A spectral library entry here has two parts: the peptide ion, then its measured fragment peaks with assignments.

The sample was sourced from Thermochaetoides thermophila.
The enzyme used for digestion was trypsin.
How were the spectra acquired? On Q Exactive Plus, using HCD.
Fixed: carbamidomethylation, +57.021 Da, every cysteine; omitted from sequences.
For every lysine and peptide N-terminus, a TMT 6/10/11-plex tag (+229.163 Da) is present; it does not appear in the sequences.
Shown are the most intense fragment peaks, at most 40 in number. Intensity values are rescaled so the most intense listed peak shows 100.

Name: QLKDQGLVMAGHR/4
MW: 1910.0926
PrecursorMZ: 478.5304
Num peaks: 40
104.053 6 imm M
110.071 5 imm H
175.119 11 y1
203.121 3
230.170 7 tag ion
248.180 7
286.142 4 y5^2
295.151 2 y2-NH3
340.863 8
352.173 2 y3-NH3
358.228 6 b1
369.198 14 y3
374.546 5
376.275 4
376.897 6
414.789 12 b3^2
423.209 3 y4-NH3
440.236 35 y4
463.308 2
472.302 26 b4^2
480.815 8
484.260 3
490.319 2
522.335 2
536.332 16 b5^2
550.845 8
554.250 4 y5-NH3
556.330 4 b6-NH3^2
564.342 9
564.842 100 b6^2
571.276 49 y5
593.854 2
606.886 3
607.387 37
620.884 5
621.384 53 b7^2
640.382 2
656.922 4
670.346 18 y6
670.919 17 b8^2
Certainty: firm

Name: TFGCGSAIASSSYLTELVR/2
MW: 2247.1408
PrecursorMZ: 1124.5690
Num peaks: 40
125.008 29
125.014 15
125.063 22
136.075 15 imm Y
173.467 100
175.118 58 y1
230.170 91 tag ion
248.179 15
303.223 30 a1
331.217 70 b1
387.270 26 y3
450.290 18 a2
478.285 27 b2
512.759 14
535.306 20 b3
547.779 16
667.343 15 a4
695.337 19 b4
730.442 15 y6
752.358 20 b5
839.388 26 b6
910.428 57 b7
1023.508 40 b8
1067.565 17 y9
1094.544 24 b9
1095.545 29 b9 M+1
1103.067 40
1110.073 15
1116.070 88 prec-NH3^2
1154.602 19 y10
1155.609 28
1181.581 17 b10
1225.640 33 y11
1226.638 35 y11 M+1
1339.735 22
1409.755 14 y13
1410.767 17 y13 M+1
1554.812 26
1771.864 19
1918.943 14
Certainty: good

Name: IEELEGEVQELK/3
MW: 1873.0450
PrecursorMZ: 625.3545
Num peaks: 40
102.055 10 imm E
114.391 3
170.044 3
173.468 4
187.071 14 EG internal
228.134 9 VQ internal
230.169 9 tag ion
240.133 3
241.081 4
245.183 3 y2^2
258.108 7 QE internal
298.102 4
343.253 4 b1
357.176 3 EVQ internal
364.728 14 y4-H2O^2
376.275 56 y1
422.236 3
472.295 6 b2
489.358 56 y2
600.390 7 y3-H2O
601.339 26 b3
617.398 3
618.401 54 y3
686.427 3 a4
693.351 3
696.412 3 b4-H2O
711.423 3
714.422 35 b4
728.449 6 y4-H2O
729.434 22 y4-NH3
746.460 45 y4
815.470 4 a5
843.464 43 b5
845.536 6
900.486 41 b6
1001.533 16 a7
1011.518 4 b7-H2O
1028.527 5
1029.528 100 b7
1128.596 19 b8
Certainty: firm

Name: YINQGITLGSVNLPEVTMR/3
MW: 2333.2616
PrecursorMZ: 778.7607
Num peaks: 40
173.469 9
175.119 10 y1
187.144 10 IT-CO internal
215.139 12 IT internal
227.102 6 PE internal
230.170 12 tag ion
254.149 9 GIT-H2O internal
272.160 9 GIT internal
319.196 7
374.712 12
376.275 8
393.232 11 b1
394.710 6
403.223 27
407.207 7 y3
492.771 7
501.284 21
506.274 12 y4
506.317 18 b2
510.289 29
620.359 26 b3
715.344 7 y6-NH3
732.370 100 y6
748.418 32 b4
788.413 8 b5-NH3
805.440 97 b5
845.453 21 y7
890.529 14 a6
918.524 45 b6
959.497 66 y8
1001.560 29 b7-H2O
1019.572 32 b7
1058.561 16 y9
1132.655 7 b8
1145.596 19 y10
1185.601 8 y11-NH3
1202.618 60 y11
1258.699 7 b10-H2O
1315.701 9 y12
1416.751 10 y13
Certainty: firm

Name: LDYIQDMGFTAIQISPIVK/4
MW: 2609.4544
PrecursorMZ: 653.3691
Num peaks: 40
101.071 5 imm Q
104.053 9 imm M
120.080 17 imm F
159.091 9
173.471 6
183.149 12 PI-CO internal
211.144 7 PI internal
230.170 6 tag ion
242.149 13 IQ internal
244.092 15 QD internal
288.133 7
343.242 17 y4^2
359.170 6
376.275 36 y1
458.280 21 b2
475.343 51 y2
489.260 8
583.290 9
588.427 16 y3
621.344 71 b3
646.289 8
658.395 7
685.480 100 y4
698.344 7
706.432 7 a4
707.349 5
733.863 6
734.427 63 b4
759.372 12
771.482 6
772.511 57 y5
842.517 5
858.440 8
862.486 17 b5
885.596 20 y6
899.539 15
977.512 58 b6
1013.654 13 y7
1108.553 10 b7
1165.574 20 b8
Certainty: firm

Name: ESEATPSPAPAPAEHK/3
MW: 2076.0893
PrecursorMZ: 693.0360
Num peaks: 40
141.102 13 PA-CO internal
167.081 6 PS-H2O internal
169.097 20 PA internal
185.092 7 PS internal
230.170 7 tag ion
257.170 8 y2^2
298.139 7 PAE internal
321.691 5 y3^2
337.186 10 PAPA internal
353.181 9 PSPA internal
357.210 7 y4^2
374.189 5
376.275 22 y1
396.730 5 y5-H2O^2
405.736 93 y5^2
441.255 8 y6^2
457.226 7
466.230 6 PAPAE internal
489.781 46 y7^2
513.333 35 y2
573.826 10 y9^2
575.287 13 b3
642.376 16 y3
646.324 33 b4
703.341 9
713.414 13 y4
719.377 8 a5
729.361 18 b5-H2O
747.371 100 b5
810.466 83 y5
881.503 16 y6
903.461 9 a7
913.445 23 b7-H2O
931.456 56 b7
978.556 54 y7
1049.593 8 y8
1071.550 11 a9
1099.545 41 b9
1146.645 7 y9
1267.635 7 b11
Certainty: firm